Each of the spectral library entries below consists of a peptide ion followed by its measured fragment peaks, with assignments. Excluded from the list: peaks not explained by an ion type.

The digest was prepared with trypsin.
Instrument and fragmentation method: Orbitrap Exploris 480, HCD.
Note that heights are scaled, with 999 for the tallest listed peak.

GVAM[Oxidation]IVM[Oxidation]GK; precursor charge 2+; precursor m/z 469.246
1. 129.102 [999] a(2)
2. 147.113 [149] y(1)
3. 157.097 [365] b(2)
4. 204.134 [117] y(2)
5. 228.134 [133] b(3)
6. 351.170 [183] y(3)
7. 359.202 [261] y(7)-CH4SO++
8. 391.201 [135] y(7)++
9. 450.238 [224] y(4)
10. 563.322 [353] y(5)
11. 646.361 [125] y(6)-CH4SO
12. 710.356 [218] y(6)
13. 717.397 [254] y(7)-CH4SO
14. 781.396 [229] y(7)
Est. probability: 99%

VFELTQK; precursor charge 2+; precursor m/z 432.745
1. 101.071 [39] imm. Q
2. 102.055 [38] imm. E
3. 120.081 [999] imm. F
4. 129.102 [118] y(1)-H2O
5. 130.086 [79] y(1)-NH3
6. 147.113 [135] y(1)
7. 215.139 [33] int. LT
8. 219.149 [630] a(2)
9. 230.114 [71] int. TQ
10. 243.134 [34] int. EL
11. 247.144 [146] b(2)
12. 249.123 [119] int. FE-CO
13. 257.161 [58] y(2)-H2O
14. 258.144 [86] y(2)-NH3
15. 275.171 [110] y(2)
16. 277.118 [111] int. FE
17. 343.197 [28] int. LTQ
18. 376.187 [26] b(3)
19. 376.219 [226] y(3)
20. 383.210 [47] y(6)++
21. 390.204 [24] int. FEL
22. 471.291 [34] y(4)-H2O
23. 489.303 [200] y(4)
24. 600.335 [144] y(5)-H2O
25. 618.345 [598] y(5)
26. 747.403 [29] y(6)-H2O
27. 765.414 [519] y(6)
Est. probability: 99%